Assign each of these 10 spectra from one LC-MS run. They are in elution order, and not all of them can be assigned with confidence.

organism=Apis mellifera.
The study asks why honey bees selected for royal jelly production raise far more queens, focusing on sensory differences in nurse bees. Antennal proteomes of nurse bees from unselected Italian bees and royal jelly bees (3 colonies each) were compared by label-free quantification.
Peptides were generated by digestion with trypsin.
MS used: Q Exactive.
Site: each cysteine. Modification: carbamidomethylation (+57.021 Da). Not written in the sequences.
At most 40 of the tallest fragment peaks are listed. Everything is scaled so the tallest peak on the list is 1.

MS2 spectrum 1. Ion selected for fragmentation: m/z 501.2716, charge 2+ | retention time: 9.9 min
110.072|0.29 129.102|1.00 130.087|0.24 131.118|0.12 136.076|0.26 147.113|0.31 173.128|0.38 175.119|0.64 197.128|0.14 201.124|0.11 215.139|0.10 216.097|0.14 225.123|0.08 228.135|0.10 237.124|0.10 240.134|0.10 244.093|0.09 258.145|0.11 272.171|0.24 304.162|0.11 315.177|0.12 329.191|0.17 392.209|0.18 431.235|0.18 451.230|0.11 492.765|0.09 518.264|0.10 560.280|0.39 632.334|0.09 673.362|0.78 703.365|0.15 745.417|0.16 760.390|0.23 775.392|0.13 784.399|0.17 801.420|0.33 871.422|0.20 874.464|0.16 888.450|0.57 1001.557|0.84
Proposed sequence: LSQLEQQR
Conf.: 0.98
PTMs: none
Precursor mass error: -1.5 ppm
Taxon: Apis mellifera
Fragment ions:
- 173.128: a2
- 175.119: y1
- 201.124: b2
- 216.097: internal-SQ
- 392.209: y6-H2O^2
- 431.235: y3
- 492.765: precursor-NH3^2
- 560.280: y4
- 673.362: y5
- 784.399: y6-NH3
- 801.420: y6
- 871.422: y7-NH3
- 888.450: y7

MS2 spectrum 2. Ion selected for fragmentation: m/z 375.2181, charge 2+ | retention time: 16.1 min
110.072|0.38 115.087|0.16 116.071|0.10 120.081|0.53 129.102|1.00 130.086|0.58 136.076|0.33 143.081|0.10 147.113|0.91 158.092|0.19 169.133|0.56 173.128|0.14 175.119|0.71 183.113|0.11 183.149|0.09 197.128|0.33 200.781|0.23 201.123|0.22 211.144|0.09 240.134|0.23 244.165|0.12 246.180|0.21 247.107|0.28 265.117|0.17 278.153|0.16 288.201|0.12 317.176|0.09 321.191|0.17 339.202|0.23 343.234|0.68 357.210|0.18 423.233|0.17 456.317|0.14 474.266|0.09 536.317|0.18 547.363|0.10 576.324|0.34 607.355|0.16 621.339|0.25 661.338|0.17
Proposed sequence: AAALFTR
Conf.: 0.85
PTMs: none
Precursor mass error: -2.0 ppm
Taxon: Apis mellifera
Fragment ions:
- 115.087: a2
- 120.081: Imm-F
- 143.081: b2
- 158.092: y1-NH3
- 175.119: y1
- 423.233: y3
- 474.266: b5
- 536.317: y4
- 607.355: y5

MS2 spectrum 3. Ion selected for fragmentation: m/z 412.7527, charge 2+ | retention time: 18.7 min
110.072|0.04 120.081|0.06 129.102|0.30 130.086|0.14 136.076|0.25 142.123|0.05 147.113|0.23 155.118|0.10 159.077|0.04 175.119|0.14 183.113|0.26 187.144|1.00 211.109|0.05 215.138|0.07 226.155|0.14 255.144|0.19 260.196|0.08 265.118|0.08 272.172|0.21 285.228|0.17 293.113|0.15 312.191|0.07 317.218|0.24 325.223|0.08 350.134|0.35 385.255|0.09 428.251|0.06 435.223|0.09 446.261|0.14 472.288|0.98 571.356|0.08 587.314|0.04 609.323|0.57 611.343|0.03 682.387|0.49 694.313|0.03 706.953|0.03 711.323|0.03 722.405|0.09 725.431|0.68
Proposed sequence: VPKDLPR
Conf.: 0.80
Not ruled out: HKLEGLK (0.10)
Another sequence also explains some of the peaks.
Fragment ions (best match):
- 175.119: y1
- 255.144: y2-NH3
- 272.172: y2
- 325.223: b3
- 385.255: y3
- 725.431: y6

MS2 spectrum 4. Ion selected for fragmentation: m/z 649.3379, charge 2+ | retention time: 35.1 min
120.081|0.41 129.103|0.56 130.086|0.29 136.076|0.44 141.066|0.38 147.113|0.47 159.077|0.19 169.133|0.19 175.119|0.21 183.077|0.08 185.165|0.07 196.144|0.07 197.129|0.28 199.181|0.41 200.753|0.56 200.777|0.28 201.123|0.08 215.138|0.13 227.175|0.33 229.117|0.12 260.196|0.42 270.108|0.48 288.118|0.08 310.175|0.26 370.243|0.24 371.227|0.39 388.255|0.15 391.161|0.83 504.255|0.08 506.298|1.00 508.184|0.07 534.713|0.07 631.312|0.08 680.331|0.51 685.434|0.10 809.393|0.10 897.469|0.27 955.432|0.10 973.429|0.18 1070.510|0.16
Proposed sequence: GTELYVEPVYK
Conf.: 0.95
PTMs: none
Precursor mass error: +0.8 ppm
Taxon: Apis mellifera
Fragment ions:
- 129.103: y1-H2O
- 130.086: y1-NH3
- 136.076: Imm-Y
- 141.066: b2-H2O
- 147.113: y1
- 159.077: b2
- 270.108: b3-H2O
- 288.118: b3
- 310.175: y2
- 506.298: y4
- 897.469: y7

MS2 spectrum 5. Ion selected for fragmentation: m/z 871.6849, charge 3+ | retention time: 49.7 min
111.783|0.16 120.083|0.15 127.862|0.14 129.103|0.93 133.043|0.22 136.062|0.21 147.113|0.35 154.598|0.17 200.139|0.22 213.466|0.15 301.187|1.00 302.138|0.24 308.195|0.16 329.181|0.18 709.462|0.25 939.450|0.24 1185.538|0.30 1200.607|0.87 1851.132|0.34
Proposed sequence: unassigned

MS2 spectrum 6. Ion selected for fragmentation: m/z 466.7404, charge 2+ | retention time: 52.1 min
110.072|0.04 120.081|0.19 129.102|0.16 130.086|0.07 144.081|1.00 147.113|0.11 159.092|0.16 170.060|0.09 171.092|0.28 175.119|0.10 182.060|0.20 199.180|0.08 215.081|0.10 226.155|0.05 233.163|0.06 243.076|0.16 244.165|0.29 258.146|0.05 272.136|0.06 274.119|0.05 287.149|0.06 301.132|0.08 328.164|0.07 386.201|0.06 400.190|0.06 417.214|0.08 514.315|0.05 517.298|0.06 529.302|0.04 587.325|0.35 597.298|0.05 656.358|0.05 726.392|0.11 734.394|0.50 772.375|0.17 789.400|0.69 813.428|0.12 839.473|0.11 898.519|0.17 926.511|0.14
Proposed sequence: IFDDPTPK
Conf.: 0.50
Fragment ions:
- 120.081: Imm-F
- 129.102: y1-H2O
- 130.086: y1-NH3
- 147.113: y1
- 226.155: y2-H2O
- 233.163: a2
- 244.165: y2

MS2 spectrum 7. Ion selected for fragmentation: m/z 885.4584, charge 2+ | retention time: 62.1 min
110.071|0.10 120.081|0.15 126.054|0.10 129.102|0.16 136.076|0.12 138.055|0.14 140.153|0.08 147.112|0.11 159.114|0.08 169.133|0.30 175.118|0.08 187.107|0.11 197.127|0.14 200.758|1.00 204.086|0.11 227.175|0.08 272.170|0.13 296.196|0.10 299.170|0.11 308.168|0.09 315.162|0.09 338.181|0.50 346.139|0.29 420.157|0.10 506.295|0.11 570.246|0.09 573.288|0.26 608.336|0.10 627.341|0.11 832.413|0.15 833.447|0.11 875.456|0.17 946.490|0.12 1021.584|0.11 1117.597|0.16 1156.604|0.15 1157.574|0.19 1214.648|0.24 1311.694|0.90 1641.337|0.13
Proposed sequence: VAQCPPPPLIFPDYR
Conf.: 0.90
PTMs: only the fixed ones
Precursor mass error: +2.9 ppm
Taxon: Apis mellifera
Fragment ions:
- 120.081: Imm-F
- 136.076: Imm-Y
- 175.118: y1
- 299.170: b3
- 338.181: y2
- 1117.597: y9
- 1214.648: y10
- 1311.694: y11

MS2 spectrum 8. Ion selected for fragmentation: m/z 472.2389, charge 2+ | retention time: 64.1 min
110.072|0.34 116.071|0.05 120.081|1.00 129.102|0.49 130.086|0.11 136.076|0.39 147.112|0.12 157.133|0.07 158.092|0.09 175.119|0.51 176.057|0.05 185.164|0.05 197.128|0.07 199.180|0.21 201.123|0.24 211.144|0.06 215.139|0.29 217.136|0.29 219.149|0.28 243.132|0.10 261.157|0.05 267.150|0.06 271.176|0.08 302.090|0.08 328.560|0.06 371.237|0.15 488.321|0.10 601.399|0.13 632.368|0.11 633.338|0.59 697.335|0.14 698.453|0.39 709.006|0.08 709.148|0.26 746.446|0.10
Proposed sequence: no reliable match

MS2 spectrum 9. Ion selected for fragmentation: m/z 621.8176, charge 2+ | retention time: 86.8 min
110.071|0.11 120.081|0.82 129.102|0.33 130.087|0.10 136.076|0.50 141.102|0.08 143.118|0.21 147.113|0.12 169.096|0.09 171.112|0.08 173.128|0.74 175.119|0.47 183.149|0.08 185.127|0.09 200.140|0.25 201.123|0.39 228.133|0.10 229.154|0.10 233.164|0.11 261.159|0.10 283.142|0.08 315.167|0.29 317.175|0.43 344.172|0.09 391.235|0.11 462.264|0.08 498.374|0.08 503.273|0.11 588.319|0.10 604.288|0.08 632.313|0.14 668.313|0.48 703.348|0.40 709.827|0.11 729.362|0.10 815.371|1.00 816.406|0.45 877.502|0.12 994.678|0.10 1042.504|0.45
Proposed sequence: SLNIFGSYWR
Conf.: 0.85
PTMs: none
Precursor mass error: +1.1 ppm
Taxon: Apis mellifera
Fragment ions:
- 120.081: Imm-F
- 136.076: Imm-Y
- 173.128: a2
- 175.119: y1
- 200.140: internal-LN-CO
- 201.123: b2
- 228.133: internal-LN
- 233.164: internal-IF-CO
- 261.159: internal-IF
- 315.167: b3
- 344.172: y2-NH3
- 668.313: y5
- 815.371: y6
- 1042.504: y8

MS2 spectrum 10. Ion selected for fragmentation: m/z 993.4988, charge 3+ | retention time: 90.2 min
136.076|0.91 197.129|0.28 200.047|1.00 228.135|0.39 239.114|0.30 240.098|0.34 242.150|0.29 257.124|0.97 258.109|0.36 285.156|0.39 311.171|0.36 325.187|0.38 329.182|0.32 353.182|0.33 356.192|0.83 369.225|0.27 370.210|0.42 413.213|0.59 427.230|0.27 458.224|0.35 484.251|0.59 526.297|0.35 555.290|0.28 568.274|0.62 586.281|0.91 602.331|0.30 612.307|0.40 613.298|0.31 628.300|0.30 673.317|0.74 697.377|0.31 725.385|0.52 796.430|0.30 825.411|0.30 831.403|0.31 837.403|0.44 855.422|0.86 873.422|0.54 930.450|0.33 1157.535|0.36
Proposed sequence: LNGQVCQGFIAALKDGFGFIETVNHDK
Conf.: 0.60
Fragment ions:
- 228.135: b2
- 257.124: y4^2
- 285.156: b3
- 413.213: b4
- 612.307: y5
- 930.450: b18-NH3^2